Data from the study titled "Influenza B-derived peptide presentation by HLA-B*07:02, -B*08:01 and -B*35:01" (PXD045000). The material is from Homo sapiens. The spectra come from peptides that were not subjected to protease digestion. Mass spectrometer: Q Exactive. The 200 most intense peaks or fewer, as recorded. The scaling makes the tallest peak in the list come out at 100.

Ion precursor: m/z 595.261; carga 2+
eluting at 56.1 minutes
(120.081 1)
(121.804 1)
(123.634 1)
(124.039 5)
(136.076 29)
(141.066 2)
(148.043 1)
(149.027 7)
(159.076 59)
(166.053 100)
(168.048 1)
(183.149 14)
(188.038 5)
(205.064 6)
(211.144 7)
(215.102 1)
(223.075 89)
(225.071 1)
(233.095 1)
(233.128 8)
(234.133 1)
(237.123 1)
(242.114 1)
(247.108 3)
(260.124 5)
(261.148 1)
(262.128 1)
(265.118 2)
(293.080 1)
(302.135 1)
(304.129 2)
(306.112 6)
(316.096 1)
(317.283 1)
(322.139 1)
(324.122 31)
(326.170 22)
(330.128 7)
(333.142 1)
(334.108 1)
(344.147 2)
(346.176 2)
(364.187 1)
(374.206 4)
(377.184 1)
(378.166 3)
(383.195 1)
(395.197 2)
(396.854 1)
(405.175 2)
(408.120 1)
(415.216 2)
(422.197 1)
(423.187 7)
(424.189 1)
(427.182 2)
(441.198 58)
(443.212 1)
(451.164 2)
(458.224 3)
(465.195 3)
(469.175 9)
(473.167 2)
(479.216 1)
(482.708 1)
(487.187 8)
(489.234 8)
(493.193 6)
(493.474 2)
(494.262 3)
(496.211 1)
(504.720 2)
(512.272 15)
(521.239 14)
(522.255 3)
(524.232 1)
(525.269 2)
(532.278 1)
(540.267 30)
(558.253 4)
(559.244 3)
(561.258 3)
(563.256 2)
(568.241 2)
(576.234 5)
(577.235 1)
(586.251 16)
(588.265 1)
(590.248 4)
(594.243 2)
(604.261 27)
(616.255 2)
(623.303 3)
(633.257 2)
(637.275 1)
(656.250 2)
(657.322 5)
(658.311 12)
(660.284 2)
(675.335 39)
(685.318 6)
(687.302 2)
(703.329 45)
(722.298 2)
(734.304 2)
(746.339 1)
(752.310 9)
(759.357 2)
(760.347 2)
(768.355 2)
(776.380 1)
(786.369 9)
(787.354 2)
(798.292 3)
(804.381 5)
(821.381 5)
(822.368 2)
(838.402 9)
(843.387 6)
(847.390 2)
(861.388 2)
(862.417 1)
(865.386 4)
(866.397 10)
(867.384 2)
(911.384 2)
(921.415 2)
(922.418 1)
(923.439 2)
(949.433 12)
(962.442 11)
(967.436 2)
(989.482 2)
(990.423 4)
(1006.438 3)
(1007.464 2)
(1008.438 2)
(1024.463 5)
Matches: {"YPIDDVYTGM[Oxidation]": "very strong"}
Elemental formula: C53H76N10O19S | Monoisotopic mass: 1188.5009 Da | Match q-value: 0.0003 | Organism: Homo sapiens | Precursor neutral mass: 1188.507 Da
Fragment matches: y1 at 166.05, y2 at 223.08, y3 at 324.12, y4 at 487.19, y5 at 586.25, b3 at 374.21, b4 at 489.23, b5 at 604.26, b6 at 703.33, b7 at 866.40, b8 at 967.44, b9 at 1024.46, y1-18 at 148.04, y2-64 at 159.08, y2-18 at 205.06, y3-64 at 260.12, y3-18 at 306.11, y4-64 at 423.19, y4-18 at 469.18, y5-64 at 522.26, y5-18 at 568.24, y7-64 at 752.31, y7-18 at 798.29, y8-18 at 911.38, y9-64 at 962.44, y9-18 at 1008.44, b6-18 at 685.32, b8-18 at 949.43, a2 at 233.13, a6 at 675.34, a7 at 838.40, p-64^2+ at 563.26, internal PI-28 at 183.15, internal PI at 211.14, internal DV at 215.10, internal YT-28 at 237.12, internal YT-18 at 247.11, internal YT at 265.12, internal YTG-18 at 304.13, internal YTG at 322.14, internal PID at 326.17, internal DDV at 330.13, internal IDD at 344.15, internal VYT-18 at 346.18, internal VYT at 364.19, internal DVY at 378.17, internal PIDD at 441.20, internal IDDV at 443.21, internal DVYT at 479.22, internal DDVY at 493.19, internal PIDDV at 540.27, imm. Y at 136.08, a2 isotope at 234.13, y4-64 isotope at 424.19